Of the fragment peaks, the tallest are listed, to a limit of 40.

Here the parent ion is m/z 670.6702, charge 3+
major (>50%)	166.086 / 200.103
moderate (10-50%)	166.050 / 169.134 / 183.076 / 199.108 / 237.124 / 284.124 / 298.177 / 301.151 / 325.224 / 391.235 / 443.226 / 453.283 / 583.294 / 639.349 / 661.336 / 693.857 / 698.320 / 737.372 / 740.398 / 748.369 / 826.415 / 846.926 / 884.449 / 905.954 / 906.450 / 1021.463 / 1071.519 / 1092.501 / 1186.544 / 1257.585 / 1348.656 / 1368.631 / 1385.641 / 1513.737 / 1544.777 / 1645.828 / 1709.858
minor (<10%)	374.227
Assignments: y1 166.086, y2 237.124, y5 583.294, y6 698.320, y7 826.415, y10 1071.519, y11 1186.544, y12 1257.585, y13 1385.641, y14 1513.737, y16 1709.858, y17^2 905.954, b2 200.103, b3 301.151, y14-18^2 748.369, y16-17^2 846.926, b2-17 183.076, b3-17 284.124, internal-TP 199.108, internal-TPV 298.177, internal-PVK 325.224, internal-KQAD 443.226, internal-PVKQ 453.283, internal-PVKQAD 639.349, y17^2 iso1 906.450
Top hit: AQTPVKQADGSTKDKMSAF (prob. 99%)
Monoisotopic mass: 2008.9888 Da
Error: -0.0 ppm
Share of listed intensity explained: 76%
Bonds covered: 12 of 18
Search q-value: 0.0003
Taxon: Caenorhabditis elegans

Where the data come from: Material from Caenorhabditis elegans was analysed. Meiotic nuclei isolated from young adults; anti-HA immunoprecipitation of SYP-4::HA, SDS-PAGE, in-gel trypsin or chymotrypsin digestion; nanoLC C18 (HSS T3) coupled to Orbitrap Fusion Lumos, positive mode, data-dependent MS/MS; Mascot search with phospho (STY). Conditions of this sample: strain: syp-4::ha(ie29); gfp::cosa-1(meIs8); genotype: HA-tagged SYP-4, GFP-tagged COSA-1; material: meiotic nuclei from germline; time: young adult (48 hours after L1); medium: peptone-enriched nematode growth medium with E. coli OP50; treatment: bait: anti-HA antibody (SYP-4::HA); extract: anti-HA immunoprecipitation, in-gel digestion. The peptides come from proteins digested with chymotrypsin.